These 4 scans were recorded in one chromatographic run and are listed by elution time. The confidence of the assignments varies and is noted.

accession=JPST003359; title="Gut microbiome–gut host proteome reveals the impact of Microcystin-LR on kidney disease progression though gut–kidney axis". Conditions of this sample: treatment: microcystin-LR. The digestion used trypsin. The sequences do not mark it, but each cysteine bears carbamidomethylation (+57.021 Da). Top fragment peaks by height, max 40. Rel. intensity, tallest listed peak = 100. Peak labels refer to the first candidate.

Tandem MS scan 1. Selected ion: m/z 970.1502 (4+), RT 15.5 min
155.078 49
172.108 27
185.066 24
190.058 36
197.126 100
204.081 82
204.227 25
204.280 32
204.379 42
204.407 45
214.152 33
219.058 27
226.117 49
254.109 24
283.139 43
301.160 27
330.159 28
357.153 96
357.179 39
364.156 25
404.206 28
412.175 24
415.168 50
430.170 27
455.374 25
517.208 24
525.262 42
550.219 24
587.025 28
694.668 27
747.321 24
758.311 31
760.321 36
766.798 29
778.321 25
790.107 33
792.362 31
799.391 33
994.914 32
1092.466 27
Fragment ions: y3 +CGK at 364.156, y5 +DA at 550.219, y7 +KN at 792.362, y19^2+ at 1092.466, b8 at 760.321, b5-H2O at 412.175, b6-H2O at 525.262
Call: APSSSLGCSEGCGPQGCPVCLAEETEAYEKNDACGK as its M+2 isotope 0.55 or APSSSLGCSEGCGPQGCPVCLAEETEAYEKN(deam)DACGK as its M+1 isotope 0.05

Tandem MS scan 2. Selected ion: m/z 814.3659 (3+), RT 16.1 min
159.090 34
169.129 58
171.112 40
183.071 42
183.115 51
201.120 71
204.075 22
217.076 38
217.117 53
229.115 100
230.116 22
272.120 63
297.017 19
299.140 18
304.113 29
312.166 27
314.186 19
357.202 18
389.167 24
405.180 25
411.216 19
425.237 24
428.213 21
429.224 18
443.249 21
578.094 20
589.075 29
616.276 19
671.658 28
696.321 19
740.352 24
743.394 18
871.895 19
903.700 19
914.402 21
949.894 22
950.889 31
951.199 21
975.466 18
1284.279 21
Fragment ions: y17^2+ at 949.894, b2 +VE at 229.115, b4 +VT at 429.224, b4-H2O at 411.216, a2 at 201.120, b2 13C at 230.116
Call: VEVTLPSSYHSAVCGLCGNM(ox)DK as its M+1 isotope 0.55

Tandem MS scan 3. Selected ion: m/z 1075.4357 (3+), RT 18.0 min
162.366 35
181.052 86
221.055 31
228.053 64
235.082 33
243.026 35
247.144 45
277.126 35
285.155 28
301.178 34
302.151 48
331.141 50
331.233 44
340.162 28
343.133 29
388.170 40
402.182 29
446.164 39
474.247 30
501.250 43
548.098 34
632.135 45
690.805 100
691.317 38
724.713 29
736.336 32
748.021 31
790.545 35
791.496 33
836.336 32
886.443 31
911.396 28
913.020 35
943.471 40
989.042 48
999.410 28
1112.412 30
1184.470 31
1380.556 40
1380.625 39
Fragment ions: y8 at 999.410, y10 +GQ at 1184.470, y12 +PV at 1380.625, y12^2+ at 690.805, b4 at 446.164, y25-H2O^2+ at 1380.556, y12^2+ 13C at 691.317
Call: EGCVCDSGFVLSGDTCVPVGQCGCLYNGR as its M+1 isotope 0.60

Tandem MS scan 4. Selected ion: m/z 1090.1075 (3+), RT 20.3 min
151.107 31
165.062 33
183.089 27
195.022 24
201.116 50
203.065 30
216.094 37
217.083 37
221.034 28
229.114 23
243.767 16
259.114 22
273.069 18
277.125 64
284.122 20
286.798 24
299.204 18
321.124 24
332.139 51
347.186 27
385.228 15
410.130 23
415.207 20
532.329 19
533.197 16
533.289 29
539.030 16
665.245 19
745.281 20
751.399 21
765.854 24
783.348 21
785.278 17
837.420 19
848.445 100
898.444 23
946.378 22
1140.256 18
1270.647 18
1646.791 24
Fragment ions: y3 +EAK at 347.186, y5 +SV at 533.289, y7 +AF at 751.399, y8 +P at 848.445, b3 +YDM at 410.130, y2-NH3 at 201.116
Call: YDMMGSCSYTM(ox)AELCGSDETLPAFSVEAK as its M+2 isotope 0.30 or YDMM(ox)GSCSYTMAELCGSDETLPAFSVEAK as its M+2 isotope 0.25